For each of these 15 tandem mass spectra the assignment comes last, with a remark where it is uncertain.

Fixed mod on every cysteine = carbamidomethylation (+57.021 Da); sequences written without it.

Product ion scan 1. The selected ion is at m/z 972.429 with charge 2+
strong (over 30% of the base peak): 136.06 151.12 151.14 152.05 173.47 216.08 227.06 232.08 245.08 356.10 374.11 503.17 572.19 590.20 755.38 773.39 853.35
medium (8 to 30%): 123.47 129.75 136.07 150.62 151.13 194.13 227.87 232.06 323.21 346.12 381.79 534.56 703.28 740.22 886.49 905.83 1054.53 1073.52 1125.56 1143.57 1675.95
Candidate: (+42.01)-SDEFS(+79.97)LADALPEHSPAK(+8.01)
Confidence in the match: 40%
Close rivals: (+42.01)-SDEFSLADALPEHS(+79.97)PAK(+8.01), 30%; (+42.01)-S(+79.97)DEFSLADALPEHSPAK(+8.01), 20%
The doubt is over which residue is modified.
From protein: MAPK-interacting and spindle-stabilizing protein-like (MAPK1IP1L, Q8NDC0)
Taxon: Homo sapiens
Peak labels (first sequence):
323.21  y3
773.39  y7
886.49  y8
1143.57  y11
245.08  b2
374.11  b3
755.38  y7-H2O
1054.53  y10-H2O
1125.56  y11-H2O
227.06  b2-H2O
356.10  b3-H2O
503.17  b4-H2O
590.20  b5-H3PO4
703.28  b6-H3PO4
346.12  a3

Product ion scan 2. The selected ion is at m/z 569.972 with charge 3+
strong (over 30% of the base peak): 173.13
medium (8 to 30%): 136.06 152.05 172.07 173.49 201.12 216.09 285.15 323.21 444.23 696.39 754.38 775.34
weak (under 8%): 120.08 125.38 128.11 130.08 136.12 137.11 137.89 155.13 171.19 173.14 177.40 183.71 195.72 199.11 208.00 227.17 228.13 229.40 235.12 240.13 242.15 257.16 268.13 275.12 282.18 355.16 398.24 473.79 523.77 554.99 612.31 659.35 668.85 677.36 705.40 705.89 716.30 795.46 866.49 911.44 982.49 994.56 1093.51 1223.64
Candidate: SLGNILQAK(+8.01)PTSS(+79.97)PAK(+8.01)
Confidence in the match: 75%
Close rivals: SLGNILQAK(+8.01)PTS(+79.97)SPAK(+8.01), 15%; SLGNILQAK(+8.01)PT(+79.97)SSPAK(+8.01), 5%
The doubt is over which residue is modified.
From protein: Treacle protein (TCOF1, Q13428)
Taxon: Homo sapiens
Peak labels (first sequence):
155.13  y1
323.21  y3
775.34  y7
911.44  y8
982.49  y9
1223.64  y11
612.31  y11++
668.85  y12++
754.38  y14++
201.12  b2
137.11  y1-H2O
677.36  y7-H3PO4
1093.51  y10-NH3
705.40  y14-H3PO4++
240.13  b3-H2O
355.16  b4-NH3
173.13  a2
172.07  int(GN)
199.11  int(PT)
227.17  int(IL)
228.13  int(NI)
242.15  int(LQ)
285.15  int(LGN)
398.24  int(LGNI)
705.89  y14-H3PO4++ isotope

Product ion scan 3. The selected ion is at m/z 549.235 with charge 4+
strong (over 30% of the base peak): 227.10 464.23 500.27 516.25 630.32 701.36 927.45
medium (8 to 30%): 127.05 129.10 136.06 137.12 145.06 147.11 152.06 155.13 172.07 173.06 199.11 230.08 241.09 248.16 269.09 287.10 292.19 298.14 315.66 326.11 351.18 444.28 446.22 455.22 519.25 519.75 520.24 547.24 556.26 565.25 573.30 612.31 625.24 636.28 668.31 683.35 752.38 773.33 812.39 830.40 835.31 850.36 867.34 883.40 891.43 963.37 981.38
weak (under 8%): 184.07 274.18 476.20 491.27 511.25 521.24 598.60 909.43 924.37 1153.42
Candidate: GGGDGGGGGR(+10.01)S(+79.97)FSQPEAGGSHHK(+8.01)
Confidence in the match: 50%
Close rivals: GGGDGGGGGR(+10.01)SFS(+79.97)QPEAGGSHHK(+8.01), 45%
The doubt is over which residue is modified.
From protein: Heterogeneous nuclear ribonucleoprotein L-like (HNRNPLL, Q8WVV9)
Taxon: Homo sapiens
Peak labels (first sequence):
155.13  y1
292.19  y2
573.30  y5
630.32  y6
315.66  y6++
701.36  y7
351.18  y7++
830.40  y8
927.45  y9
464.23  y9++
598.60  y17+++
172.07  b3
287.10  b4
137.12  y1-H2O
274.18  y2-H2O
612.31  y6-H2O
683.35  y7-H2O
812.39  y8-H2O
909.43  y9-H2O
455.22  y9-H2O++
519.75  y10-NH3++
269.09  b4-H2O
326.11  b5-H2O
127.05  int(GS-H2O)
145.06  int(GS)
173.06  int(GD)
199.11  int(PE-CO)
227.10  int(PE)
230.08  int(GGD)
298.14  int(PEA)
520.24  y10-NH3++ isotope

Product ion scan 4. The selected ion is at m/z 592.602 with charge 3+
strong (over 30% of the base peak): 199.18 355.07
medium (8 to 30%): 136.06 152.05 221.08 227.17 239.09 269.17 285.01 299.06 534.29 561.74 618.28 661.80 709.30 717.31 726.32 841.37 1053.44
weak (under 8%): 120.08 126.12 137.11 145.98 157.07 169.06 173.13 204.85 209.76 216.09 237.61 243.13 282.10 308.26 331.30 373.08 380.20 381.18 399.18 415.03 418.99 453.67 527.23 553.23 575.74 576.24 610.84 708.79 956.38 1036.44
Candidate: LIESLS(+79.97)PDFCHQNK(+8.01)
Confidence in the match: 98%
Monoisotopic mass: 1774.7841 Da
From protein: WD repeat and coiled-coil-containing protein (WDCP, Q9H6R7)
Taxon: Homo sapiens
Peak labels:
269.17  y2
534.29  y4
841.37  y6
956.38  y7
1053.44  y8
527.23  y8++
227.17  b2
137.11  y1-H2O
380.20  y3-NH3
1036.44  y8-NH3
561.74  y9-H3PO4++
618.28  y10-H3PO4++
661.80  y11-H3PO4++
726.32  y12-H3PO4++
199.18  a2
120.08  immonium F

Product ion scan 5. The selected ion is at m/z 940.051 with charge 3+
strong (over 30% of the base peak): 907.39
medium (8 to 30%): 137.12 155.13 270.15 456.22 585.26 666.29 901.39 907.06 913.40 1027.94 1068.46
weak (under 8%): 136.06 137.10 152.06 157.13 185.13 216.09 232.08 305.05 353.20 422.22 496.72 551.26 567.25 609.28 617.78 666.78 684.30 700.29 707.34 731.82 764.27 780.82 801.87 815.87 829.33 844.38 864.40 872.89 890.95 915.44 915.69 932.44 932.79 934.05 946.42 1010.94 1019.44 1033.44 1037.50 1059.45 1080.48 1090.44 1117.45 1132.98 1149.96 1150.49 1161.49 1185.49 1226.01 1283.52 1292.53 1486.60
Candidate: R(+10.01)WS(+79.97)EDCR(+10.01)LEGGGGPAGGFEDEGEDK(+8.01)
Confidence in the match: 99%
Monoisotopic mass: 2817.1332 Da
From protein: ETS domain-containing transcription factor ERF (ERF, P50548)
Taxon: Homo sapiens
Peak labels:
155.13  y1
270.15  y2
456.22  y4
585.26  y5
700.29  y6
829.33  y7
1033.44  y9
1161.49  y11
1486.60  y16
1027.94  y20++
1149.96  y22++
353.20  b2
764.27  b5
666.78  b9++
780.82  b13++
1117.45  b20++
137.12  y1-H2O
567.25  y5-H2O
1019.44  y20-NH3++
422.22  b3-H3PO4
551.26  b4-H3PO4
666.29  b5-H3PO4
496.72  b7-H3PO4++
1185.49  b8-H2O
617.78  b9-H3PO4++
731.82  b13-H3PO4++
815.87  b15-H3PO4++
844.38  b16-H3PO4++
872.89  b17-H3PO4++
946.42  b18-H3PO4++
1010.94  b19-H3PO4++
1068.46  b20-H3PO4++
1132.98  b21-H3PO4++
1226.01  b23-H3PO4++
1283.52  b24-H3PO4++
907.39  parent-H3PO4+++
934.05  parent-H2O+++

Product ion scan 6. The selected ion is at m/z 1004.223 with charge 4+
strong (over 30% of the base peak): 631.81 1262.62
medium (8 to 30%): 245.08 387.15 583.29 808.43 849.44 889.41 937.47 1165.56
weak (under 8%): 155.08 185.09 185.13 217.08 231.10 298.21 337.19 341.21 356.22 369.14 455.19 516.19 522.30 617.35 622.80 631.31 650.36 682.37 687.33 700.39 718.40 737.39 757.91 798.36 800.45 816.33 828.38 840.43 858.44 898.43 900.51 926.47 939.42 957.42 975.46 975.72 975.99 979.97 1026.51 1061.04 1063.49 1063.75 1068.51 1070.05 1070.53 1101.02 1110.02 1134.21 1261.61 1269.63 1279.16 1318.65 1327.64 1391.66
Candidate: unassigned

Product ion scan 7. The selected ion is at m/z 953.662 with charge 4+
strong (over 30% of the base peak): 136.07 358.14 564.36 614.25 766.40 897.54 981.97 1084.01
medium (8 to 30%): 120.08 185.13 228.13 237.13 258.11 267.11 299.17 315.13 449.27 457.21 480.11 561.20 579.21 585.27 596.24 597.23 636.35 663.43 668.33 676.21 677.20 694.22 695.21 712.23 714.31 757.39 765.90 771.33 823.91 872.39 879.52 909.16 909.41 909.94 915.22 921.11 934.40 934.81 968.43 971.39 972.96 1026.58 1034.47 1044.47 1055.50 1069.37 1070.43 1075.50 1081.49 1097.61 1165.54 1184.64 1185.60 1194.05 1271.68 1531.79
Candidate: QGS(+79.97)GSSQPMEVQEGYGFGSGDDPYSSAEPHVSGVK(+8.01)R(+10.01)
Confidence in the match: 55%
Close rivals: QGSGS(+79.97)SQPMEVQEGYGFGSGDDPYSSAEPHVSGVK(+8.01)R(+10.01), 35%; QGSGSS(+79.97)QPMEVQEGYGFGSGDDPYSSAEPHVSGVK(+8.01)R(+10.01), 5%
The doubt is over which residue is modified.
From protein: Transcription intermediary factor 1-beta (TRIM28, Q13263)
Taxon: Homo sapiens
Peak labels (first sequence):
185.13  y1
564.36  y5
663.43  y6
897.54  y8
449.27  y8++
1026.58  y9
1097.61  y10
1184.64  y11
1271.68  y12
636.35  y12++
1531.79  y14
766.40  y14++
823.91  y15++
909.94  y17++
981.97  y19++
1055.50  y20++
1084.01  y21++
1165.54  y22++
1194.05  y23++
712.23  b7
1069.37  b10
879.52  y8-H2O
757.39  y14-H2O++
972.96  y19-H2O++
1075.50  y21-NH3++
480.11  b5-NH3
614.25  b7-H3PO4
694.22  b7-H2O
695.21  b7-NH3
971.39  b10-H3PO4
228.13  int(VQ)
237.13  int(HV)
258.11  int(QE)
315.13  int(QEG)
358.14  int(PME)
457.21  int(PMEV)
585.27  int(PMEVQ)
714.31  int(PMEVQE)
120.08  immonium F
136.07  immonium Y

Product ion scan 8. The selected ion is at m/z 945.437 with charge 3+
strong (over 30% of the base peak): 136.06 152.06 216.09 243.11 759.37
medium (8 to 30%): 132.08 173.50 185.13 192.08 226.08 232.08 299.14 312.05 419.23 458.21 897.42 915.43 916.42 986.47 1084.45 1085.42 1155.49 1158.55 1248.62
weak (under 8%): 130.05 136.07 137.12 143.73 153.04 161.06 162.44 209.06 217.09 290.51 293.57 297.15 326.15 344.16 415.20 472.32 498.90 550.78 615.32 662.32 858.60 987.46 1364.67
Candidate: unassigned

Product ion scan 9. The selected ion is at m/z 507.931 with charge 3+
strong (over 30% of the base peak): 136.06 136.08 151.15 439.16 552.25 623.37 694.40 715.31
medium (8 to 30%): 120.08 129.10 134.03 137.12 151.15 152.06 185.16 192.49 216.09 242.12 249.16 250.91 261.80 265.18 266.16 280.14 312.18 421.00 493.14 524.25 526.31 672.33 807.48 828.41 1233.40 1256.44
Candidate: no confident match

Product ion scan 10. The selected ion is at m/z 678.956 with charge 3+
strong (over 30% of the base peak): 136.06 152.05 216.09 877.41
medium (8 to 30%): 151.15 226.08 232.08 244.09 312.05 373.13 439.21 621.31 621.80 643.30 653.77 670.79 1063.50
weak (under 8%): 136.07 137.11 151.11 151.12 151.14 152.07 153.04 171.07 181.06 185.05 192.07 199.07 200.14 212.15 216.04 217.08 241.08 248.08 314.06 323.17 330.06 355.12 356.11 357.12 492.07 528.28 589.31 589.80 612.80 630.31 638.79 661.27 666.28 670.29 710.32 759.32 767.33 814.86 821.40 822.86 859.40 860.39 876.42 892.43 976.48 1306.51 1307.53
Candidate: NEEENIY(+79.97)SVPHDSTQGK(+8.01)
Confidence in the match: 90%
Close rivals: NEEENIYS(+79.97)VPHDSTQGK(+8.01), 5%
The doubt is over which residue is modified.
Monoisotopic mass: 2033.8459 Da
From protein: Rho GTPase-activating protein 35 (ARHGAP35, Q9NRY4)
Taxon: Homo sapiens
Peak labels (first sequence):
212.15  y2
528.28  y5
643.30  y6
877.41  y8
439.21  y8++
976.48  y9
1063.50  y10
653.77  y11++
710.32  y12++
767.33  y13++
244.09  b2
373.13  b3
137.11  y1-H2O
323.17  y3-NH3
859.40  y8-H2O
860.39  y8-NH3
822.86  y14-H2O++
226.08  b2-H2O
355.12  b3-H2O
356.11  b3-NH3
666.28  int(PHDSTQ)
136.07  immonium Y
216.04  immonium Y(ph)

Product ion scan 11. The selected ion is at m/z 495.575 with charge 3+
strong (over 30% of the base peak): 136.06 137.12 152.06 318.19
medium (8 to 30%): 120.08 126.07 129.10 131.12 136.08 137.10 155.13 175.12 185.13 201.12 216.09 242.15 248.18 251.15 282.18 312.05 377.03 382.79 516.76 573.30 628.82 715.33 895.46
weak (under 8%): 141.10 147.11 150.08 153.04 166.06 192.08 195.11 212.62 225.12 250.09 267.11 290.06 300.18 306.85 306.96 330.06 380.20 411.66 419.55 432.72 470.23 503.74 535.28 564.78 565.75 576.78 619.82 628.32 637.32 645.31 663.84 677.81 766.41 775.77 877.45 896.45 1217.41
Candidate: LQLHES(+79.97)QK(+8.01)DYK(+8.01)
Confidence in the match: 99%
Monoisotopic mass: 1483.7043 Da
From protein: Src substrate cortactin (CTTN, Q14247)
Taxon: Homo sapiens
Peak labels:
155.13  y1
318.19  y2
565.75  y8++
242.15  b2
137.12  y1-H2O
300.18  y2-H2O
766.41  y6-H3PO4
895.46  y7-H3PO4
516.76  y8-H3PO4++
573.30  y9-H3PO4++
637.32  y10-H3PO4++
677.81  y10-NH3++
225.12  b2-NH3
535.28  b9-H3PO4++
380.20  int(QK(+8.01)D)
136.08  immonium Y
896.45  y7-H3PO4 isotope

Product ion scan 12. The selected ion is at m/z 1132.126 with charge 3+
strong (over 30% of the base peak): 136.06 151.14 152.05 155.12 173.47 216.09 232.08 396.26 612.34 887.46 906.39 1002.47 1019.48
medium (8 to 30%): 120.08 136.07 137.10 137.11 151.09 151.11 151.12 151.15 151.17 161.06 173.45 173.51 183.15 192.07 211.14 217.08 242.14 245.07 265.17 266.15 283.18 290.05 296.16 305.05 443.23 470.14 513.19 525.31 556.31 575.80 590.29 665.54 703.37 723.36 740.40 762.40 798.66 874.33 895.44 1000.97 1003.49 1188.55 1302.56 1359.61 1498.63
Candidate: LPPTFFCGVCS(+79.97)DTDEDNGNGEDFQSELQK(+8.01)
Confidence in the match: 65%
Close rivals: LPPTFFCGVCSDT(+79.97)DEDNGNGEDFQSELQK(+8.01), 35%
The doubt is over which residue is modified.
From protein: E3 SUMO-protein ligase RanBP2 (RANBP2, P49792)
Taxon: Homo sapiens
Peak labels (first sequence):
155.12  y1
283.18  y2
396.26  y3
525.31  y4
612.34  y5
740.40  y6
887.46  y7
1188.55  y10
1359.61  y12
211.14  b2
556.31  b5
703.37  b6
1019.48  b9
137.11  y1-H2O
265.17  y2-H2O
266.15  y2-NH3
723.36  y6-NH3
183.15  a2
296.16  int(PPT)
443.23  int(PPTF)
590.29  int(PPTFF)
120.08  immonium F

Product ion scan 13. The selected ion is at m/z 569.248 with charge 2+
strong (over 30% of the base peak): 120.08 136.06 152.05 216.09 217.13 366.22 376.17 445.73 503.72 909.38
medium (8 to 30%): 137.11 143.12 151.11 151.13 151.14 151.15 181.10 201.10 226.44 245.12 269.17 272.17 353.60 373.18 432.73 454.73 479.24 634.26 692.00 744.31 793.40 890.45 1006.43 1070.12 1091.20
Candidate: MPFQTS(+79.97)PGGK(+8.01)
Confidence in the match: 90%
Close rivals: MPFQT(+79.97)SPGGK(+8.01), 5%
The doubt is over which residue is modified.
Monoisotopic mass: 1136.4817 Da
From protein: Methyl-CpG-binding protein 2 (MECP2, P51608)
Taxon: Homo sapiens
Peak labels (first sequence):
269.17  y3
366.22  y4
634.26  y6
909.38  y8
1006.43  y9
503.72  y9++
376.17  b3
137.11  y1-H2O
744.31  y7-H2O
454.73  y9-H3PO4++
201.10  a2
217.13  int(PF-CO)
245.12  int(PF)
373.18  int(PFQ)
120.08  immonium F

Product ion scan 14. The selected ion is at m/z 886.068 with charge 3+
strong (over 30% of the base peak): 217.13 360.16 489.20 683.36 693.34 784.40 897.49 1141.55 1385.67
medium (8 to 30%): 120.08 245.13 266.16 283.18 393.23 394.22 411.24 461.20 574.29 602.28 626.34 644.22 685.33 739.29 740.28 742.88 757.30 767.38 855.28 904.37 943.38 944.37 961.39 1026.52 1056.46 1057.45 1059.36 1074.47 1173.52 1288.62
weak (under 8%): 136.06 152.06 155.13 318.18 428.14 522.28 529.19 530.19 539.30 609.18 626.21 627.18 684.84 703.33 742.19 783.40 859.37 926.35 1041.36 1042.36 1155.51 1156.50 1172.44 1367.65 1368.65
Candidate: S(+79.97)ESNEDLFGLVPFDEITGSQQQK(+8.01)
Confidence in the match: 55%
Close rivals: SES(+79.97)NEDLFGLVPFDEITGSQQQK(+8.01), 40%
The doubt is over which residue is modified.
From protein: BMP-2-inducible protein kinase (BMP2K, Q9NSY1)
Taxon: Homo sapiens
Peak labels (first sequence):
155.13  y1
283.18  y2
411.24  y3
539.30  y4
626.34  y5
683.36  y6
784.40  y7
897.49  y8
1026.52  y9
1141.55  y10
1288.62  y11
1385.67  y12
693.34  y12++
742.88  y13++
742.19  b6
855.28  b7
1059.36  b9
1172.44  b10
266.16  y2-NH3
393.23  y3-H2O
394.22  y3-NH3
522.28  y4-NH3
767.38  y7-NH3
1368.65  y12-NH3
529.19  b5-H3PO4
644.22  b6-H3PO4
757.30  b7-H3PO4
904.37  b8-H3PO4
961.39  b9-H3PO4
1041.36  b9-H2O
1074.47  b10-H3PO4
217.13  int(PF-CO)
245.13  int(PF)
318.18  int(LFG)
360.16  int(PFD)
489.20  int(PFDE)
602.28  int(PFDEI)
703.33  int(PFDEIT)
120.08  immonium F
1042.36  b9-H2O isotope

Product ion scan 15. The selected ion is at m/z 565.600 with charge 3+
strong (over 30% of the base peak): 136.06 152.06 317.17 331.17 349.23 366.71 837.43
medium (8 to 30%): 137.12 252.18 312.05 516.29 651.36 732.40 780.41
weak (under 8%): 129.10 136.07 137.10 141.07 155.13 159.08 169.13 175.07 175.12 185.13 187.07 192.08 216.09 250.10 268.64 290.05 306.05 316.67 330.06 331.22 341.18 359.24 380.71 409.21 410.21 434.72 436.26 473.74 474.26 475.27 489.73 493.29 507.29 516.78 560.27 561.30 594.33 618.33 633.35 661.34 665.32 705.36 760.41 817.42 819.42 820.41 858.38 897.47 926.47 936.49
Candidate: SR(+10.01)SPGS(+79.97)PVGEGTGSPPK(+8.01)
Confidence in the match: 90%
Monoisotopic mass: 1693.7791 Da
From protein: Alpha-adducin (ADD1, P35611)
Taxon: Homo sapiens
Peak labels:
155.13  y1
252.18  y2
349.23  y3
175.12  y3++
436.26  y4
493.29  y5
594.33  y6
651.36  y7
780.41  y8
837.43  y9
936.49  y10
341.18  b3
858.38  b8
137.12  y1-H2O
475.27  y5-H2O
633.35  y7-H2O
317.17  y7-H2O++
819.42  y9-H2O
820.41  y9-NH3
410.21  y9-H2O++
661.34  b7-H3PO4
331.17  b7-H3PO4++
760.41  b8-H3PO4
380.71  b8-H3PO4++
817.42  b9-H3PO4
409.21  b9-H3PO4++
473.74  b10-H3PO4++
141.07  int(GT-H2O)
159.08  int(GT)
187.07  int(GE)

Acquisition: organism=Homo sapiens. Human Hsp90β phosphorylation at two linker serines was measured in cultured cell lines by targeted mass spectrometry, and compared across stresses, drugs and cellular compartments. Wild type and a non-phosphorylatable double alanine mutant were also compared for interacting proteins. The measurements were made on Orbitrap Fusion.